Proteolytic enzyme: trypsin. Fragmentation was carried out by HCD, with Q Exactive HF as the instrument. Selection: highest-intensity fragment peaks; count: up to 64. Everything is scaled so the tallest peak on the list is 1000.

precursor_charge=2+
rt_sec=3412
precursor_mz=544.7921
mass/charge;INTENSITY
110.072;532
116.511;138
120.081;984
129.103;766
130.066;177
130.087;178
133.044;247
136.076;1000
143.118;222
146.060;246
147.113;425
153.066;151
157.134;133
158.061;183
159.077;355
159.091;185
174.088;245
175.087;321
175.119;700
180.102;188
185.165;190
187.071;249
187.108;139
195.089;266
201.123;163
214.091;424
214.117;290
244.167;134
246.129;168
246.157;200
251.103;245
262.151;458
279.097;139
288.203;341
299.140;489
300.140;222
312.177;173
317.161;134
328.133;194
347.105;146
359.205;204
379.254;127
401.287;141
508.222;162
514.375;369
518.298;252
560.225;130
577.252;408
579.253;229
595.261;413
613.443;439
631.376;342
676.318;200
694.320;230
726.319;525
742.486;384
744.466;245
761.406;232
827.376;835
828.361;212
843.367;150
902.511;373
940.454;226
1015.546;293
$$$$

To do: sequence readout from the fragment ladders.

Precursor at m/z 544.7921 and 2+, hence neutral mass 1087.570 Da.

The y ions, taken from the C-terminus, build up from water plus a proton (19.018):
y1 175.119: +156.101 = R
y2 288.203: +113.084 = L/I
y3 401.287: +113.084 = L/I
y4 514.375: +113.088 = L/I
y5 613.443: +99.068 = V
y6 742.486: +129.043 = E
y7 902.511: +160.025 = C(+57.02)
From: last y ion; to: whole peptide (MH+); difference: 186.07 = maybe W, or A + D, or E + G; order not shown

Beginning at a proton (1.007), read the b ions from the N-terminus:
b 187.071: +186.064 = maybe W, or A + D, or E + G; order not shown
b 347.105: +160.034 = C(+57.02)

Reading, N- to C-terminus: {186.064}C(+57.02)EVLLLR (unresolved stretches are given as masses). Each L may be isoleucine.

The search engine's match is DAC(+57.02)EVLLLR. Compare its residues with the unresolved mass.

186.064 = DA (calculated 186.064)
Peptide mass: 1087.570 Da (calculated).

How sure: very high, 99%
Peak labels:
mz,ion
133.04,imm C(cam)
159.08,a2
175.12,y1
187.07,b2
288.20,y2
347.11,b3
401.29,y3
514.38,y4
613.44,y5
742.49,y6
902.51,y7